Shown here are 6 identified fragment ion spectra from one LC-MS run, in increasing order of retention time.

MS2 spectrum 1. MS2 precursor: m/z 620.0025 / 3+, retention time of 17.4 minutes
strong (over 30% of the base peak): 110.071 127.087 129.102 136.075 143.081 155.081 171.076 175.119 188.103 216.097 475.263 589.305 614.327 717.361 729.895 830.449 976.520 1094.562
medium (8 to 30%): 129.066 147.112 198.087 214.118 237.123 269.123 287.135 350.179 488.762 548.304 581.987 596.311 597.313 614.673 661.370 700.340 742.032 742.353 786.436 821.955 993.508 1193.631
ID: NTALHKVTYLQNGKDR (0.99)
Protein's organism: Homo sapiens | Order not shown by the fragments: G13-D15
Assigned peaks: 175.119 (y1 +R) | 475.263 (y4 +GKD) | 589.305 (y5 +N) | 717.361 (y6 +Q) | 830.449 (y7 +L) | 993.508 (y8 +Y) | 1094.562 (y9 +T) | 1193.631 (y10 +V) | 597.313 (y10 2+) | 661.370 (y11 2+ +K) | 729.895 (y12 2+ +H) | 786.436 (y13 2+ +L) | 821.955 (y14 2+ +A) | 548.304 (y14 3+) | 581.987 (y15 3+ +T) | 216.097 (b2 +NT) | 287.135 (b3 +A) | 700.340 (y6-NH3) | 350.179 (y6-H2O 2+) | 198.087 (b2-H2O) | 269.123 (b3-H2O) | 188.103 (a2) | 614.327 (precursor-NH3 3+) | 110.071 (imm H) | 136.075 (imm Y)

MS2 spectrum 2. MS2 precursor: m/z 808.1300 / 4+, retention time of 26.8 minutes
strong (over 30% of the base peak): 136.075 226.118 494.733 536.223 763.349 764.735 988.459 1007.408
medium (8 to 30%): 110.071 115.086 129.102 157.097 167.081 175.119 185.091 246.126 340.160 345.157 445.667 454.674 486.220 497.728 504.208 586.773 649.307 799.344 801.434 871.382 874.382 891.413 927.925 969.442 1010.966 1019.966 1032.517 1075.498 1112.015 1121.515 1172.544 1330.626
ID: NC(cam)HHSGSQVPLIHC(cam)NLTTPSPQNISNC(cam)R picked at isotope +1 (0.90)
Protein's organism: Homo sapiens | Order not shown by the fragments: N1-Q8, P10-I12, H13-N15, S25-C27
Assigned peaks: 175.119 (y1 +R) | 536.223 (y4 +SNC(cam)) | 649.307 (y5 +I) | 763.349 (y6 +N) | 891.413 (y7 +Q) | 988.459 (y8 +P) | 494.733 (y8 2+) | 1075.498 (y9 +S) | 1172.544 (y10 +P) | 586.773 (y10 2+) | 454.674 (b8 2+) | 1007.408 (b9 +V) | 504.208 (b9 2+) | 1330.626 (b12 +PLI) | 871.382 (b15 2+ +HC(cam)N) | 927.925 (b16 2+ +L) | 874.382 (y7-NH3) | 486.220 (y8-NH3 2+) | 445.667 (b8-H2O 2+) | 969.442 (b17-H2O 2+) | 1019.966 (b18-H2O 2+) | 1112.015 (b20-H2O 2+) | 157.097 (PS-CO internal) | 167.081 (PS-H2O internal) | 185.091 (PS internal) | 226.118 (PQ internal) | 340.160 (PQN internal) | 110.071 (imm H)

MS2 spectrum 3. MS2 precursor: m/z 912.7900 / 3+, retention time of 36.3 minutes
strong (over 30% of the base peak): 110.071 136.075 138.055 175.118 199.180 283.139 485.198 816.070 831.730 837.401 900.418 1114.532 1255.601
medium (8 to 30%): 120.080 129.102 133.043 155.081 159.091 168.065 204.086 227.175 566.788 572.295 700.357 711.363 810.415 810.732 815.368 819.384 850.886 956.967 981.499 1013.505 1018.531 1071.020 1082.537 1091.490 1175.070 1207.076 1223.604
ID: LLPGQSDLLVAHNTWNNYQHM(ox)LR (0.99)
Protein's organism: Homo sapiens | Order not shown by the fragments: G4-Q5, H12-W15, N16-Y18, H20-L22
Assigned peaks: 175.118 (y1 +R) | 572.295 (y4 +HM(ox)L) | 700.357 (y5 +Q) | 1091.490 (y8 +NNY) | 815.368 (y12 2+) | 850.886 (y13 2+ +A) | 900.418 (y14 2+ +V) | 956.967 (y15 2+ +L) | 1013.505 (y16 2+ +L) | 1071.020 (y17 2+ +D) | 1114.532 (y18 2+ +S) | 1207.076 (y20 2+ +GQ) | 1255.601 (y21 2+ +P) | 837.401 (y21 3+) | 227.175 (b2 +LL) | 711.363 (b7) | 981.499 (y16-CH4SO 2+) | 1082.537 (y18-CH4SO 2+) | 1175.070 (y20-CH4SO 2+) | 1223.604 (y21-CH4SO 2+) | 199.180 (a2) | 155.081 (PG internal) | 283.139 (PGQ internal) | 485.198 (PGQSD internal) | 110.071 (imm H) | 136.075 (imm Y) | 159.091 (imm W)

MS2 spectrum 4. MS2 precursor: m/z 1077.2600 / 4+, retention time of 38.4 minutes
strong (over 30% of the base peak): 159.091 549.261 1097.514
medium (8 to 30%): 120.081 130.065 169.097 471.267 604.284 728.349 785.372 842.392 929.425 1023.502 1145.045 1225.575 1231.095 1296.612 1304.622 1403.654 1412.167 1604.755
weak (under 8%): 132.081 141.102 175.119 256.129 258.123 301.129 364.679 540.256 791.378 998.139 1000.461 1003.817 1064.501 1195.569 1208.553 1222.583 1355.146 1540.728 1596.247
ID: QC(cam)QLQRPLRGFTWTTGDQDTAFTNWAQPASGGPC(cam)PAQR picked at isotope +1 (0.90)
Protein's organism: Homo sapiens | Order not shown by the fragments: Q1-D17, Q18-D19, P33-C34, P35-Q37
Assigned peaks: 175.119 (y1 +R) | 471.267 (y4 +PAQ) | 728.349 (y6 +PC(cam)) | 364.679 (y6 2+) | 785.372 (y7 +G) | 842.392 (y8 +G) | 929.425 (y9 +S) | 1000.461 (y10 +A) | 1097.514 (y11 +P) | 549.261 (y11 2+) | 1225.575 (y12 +Q) | 1296.612 (y13 +A) | 1023.502 (b17 2+) | 1145.045 (b19 2+ +QD) | 1195.569 (b20 2+ +T) | 1231.095 (b21 2+ +A) | 1304.622 (b22 2+ +F) | 1355.146 (b23 2+ +T) | 1412.167 (b24 2+ +N) | 1540.728 (b26 2+ +WA) | 1604.755 (b27 2+ +Q) | 540.256 (y11-H2O 2+) | 1208.553 (y12-NH3) | 604.284 (y12-H2O 2+) | 1222.583 (b21-NH3 2+) | 1403.654 (b24-NH3 2+) | 1596.247 (b27-NH3 2+) | 141.102 (PA-CO internal) | 169.097 (PA internal) | 256.129 (PAS internal) | 258.123 (WA internal) | 301.129 (NW internal) | 120.081 (imm F) | 159.091 (imm W)

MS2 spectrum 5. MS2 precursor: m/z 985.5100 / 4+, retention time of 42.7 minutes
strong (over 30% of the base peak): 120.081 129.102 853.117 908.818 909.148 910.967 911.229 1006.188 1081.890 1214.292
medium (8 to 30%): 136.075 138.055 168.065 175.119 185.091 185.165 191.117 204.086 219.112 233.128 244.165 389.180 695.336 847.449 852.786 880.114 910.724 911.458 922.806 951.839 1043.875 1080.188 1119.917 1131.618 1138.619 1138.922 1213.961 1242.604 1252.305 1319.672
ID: SPNPEGINIYEPAPPTGPTQRPLETLGNFRGWYIR picked at isotope +1 (0.85)
Protein's organism: Homo sapiens | Order not shown by the fragments: S1-P2, P4-I7, P12-A13, P14-I34
Assigned peaks: 175.119 (y1 +R) | 852.786 (y22 3+) | 908.818 (y24 3+ +PA) | 951.839 (y25 3+ +E) | 1006.188 (y26 3+ +Y) | 1043.875 (y27 3+ +I) | 1081.890 (y28 3+ +N) | 1213.961 (y32 3+) | 910.724 (y32 4+) | 185.091 (b2 +SP) | 695.336 (b7) | 120.081 (imm F) | 136.075 (imm Y) | 853.117 (y22 3+ isotope) | 909.148 (y24 3+ isotope) | 910.967 (y32 4+ isotope) | 1214.292 (y32 3+ isotope)

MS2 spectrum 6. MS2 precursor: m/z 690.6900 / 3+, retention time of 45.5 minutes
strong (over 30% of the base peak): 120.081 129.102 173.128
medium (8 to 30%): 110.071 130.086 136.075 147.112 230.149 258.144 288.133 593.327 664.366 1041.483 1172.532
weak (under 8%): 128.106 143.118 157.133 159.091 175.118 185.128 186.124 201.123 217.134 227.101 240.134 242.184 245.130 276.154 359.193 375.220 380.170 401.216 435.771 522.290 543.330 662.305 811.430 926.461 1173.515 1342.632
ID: TKEQLKAVMDDFAAFVEK (0.99)
Protein's organism: Homo sapiens | Order not shown by the fragments: T1-K2, Q4-K6, A7-V8
Assigned peaks: 147.112 (y1 +K) | 276.154 (y2 +E) | 375.220 (y3 +V) | 522.290 (y4 +F) | 593.327 (y5 +A) | 664.366 (y6 +A) | 811.430 (y7 +F) | 926.461 (y8 +D) | 1041.483 (y9 +D) | 1172.532 (y10 +M) | 1342.632 (y12 +AV) | 230.149 (b2 +TK) | 359.193 (b3 +E) | 129.102 (y1-H2O) | 130.086 (y1-NH3) | 258.144 (y2-H2O) | 120.081 (imm F)

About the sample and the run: Taxon: Homo sapiens. Recorded for this sample: material: urine; clinical group: healthy; extract: protein fraction (ultrafiltration retentate, digested); fraction: fraction 7-9; method: LC-MS/MS, Q Exactive. Dissociation method: HCD.